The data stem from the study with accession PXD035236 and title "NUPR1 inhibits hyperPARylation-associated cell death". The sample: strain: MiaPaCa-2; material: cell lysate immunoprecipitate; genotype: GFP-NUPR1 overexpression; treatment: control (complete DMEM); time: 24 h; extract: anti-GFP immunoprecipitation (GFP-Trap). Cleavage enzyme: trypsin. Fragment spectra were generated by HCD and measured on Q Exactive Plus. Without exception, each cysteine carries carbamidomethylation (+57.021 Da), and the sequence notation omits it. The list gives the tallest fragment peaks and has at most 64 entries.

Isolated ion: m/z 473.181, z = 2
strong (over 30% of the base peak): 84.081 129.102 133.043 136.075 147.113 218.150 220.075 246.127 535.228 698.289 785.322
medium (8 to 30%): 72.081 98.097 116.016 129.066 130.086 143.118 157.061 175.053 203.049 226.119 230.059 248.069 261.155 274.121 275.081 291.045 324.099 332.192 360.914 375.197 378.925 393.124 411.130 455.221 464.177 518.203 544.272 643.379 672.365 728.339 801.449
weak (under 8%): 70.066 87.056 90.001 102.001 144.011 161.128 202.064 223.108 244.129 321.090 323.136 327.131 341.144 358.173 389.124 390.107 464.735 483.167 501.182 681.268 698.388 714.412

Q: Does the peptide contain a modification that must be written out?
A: Modifications to report: none.

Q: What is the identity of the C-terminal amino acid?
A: Lysine (K)

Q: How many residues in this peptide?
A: Length: 7 residues.

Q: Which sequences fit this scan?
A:
1. CSYCNNK - confident

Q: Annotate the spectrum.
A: 133.043 -> a1 | 129.102 -> y1-H2O | 84.081 -> imm K-NH3 | 220.075 -> a2 | 535.228 -> y4 | 698.289 -> y5 | 136.075 -> imm Y | 147.113 -> y1 | 785.322 -> y6 | 248.069 -> b2 | 375.197 -> y3 | 130.086 -> y1-NH3 | 261.155 -> y2 | 393.124 -> b3-H2O | 464.177 -> precursor-H2O 2+ | 518.203 -> y4-NH3 | 411.130 -> b3 | 230.059 -> b2-H2O | 324.099 -> internal YC | 275.081 -> internal CN | 681.268 -> y5-NH3 | 358.173 -> y3-NH3 | 244.129 -> y2-NH3 | 389.124 -> internal CNN | 87.056 -> imm N

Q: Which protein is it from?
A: LIM domain and actin-binding protein 1 (LIMA1, Q9UHB6), residues 417 to 423.

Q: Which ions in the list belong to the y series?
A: y1, y2, y3, y4, y5 and y6.

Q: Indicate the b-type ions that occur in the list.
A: b2 and b3.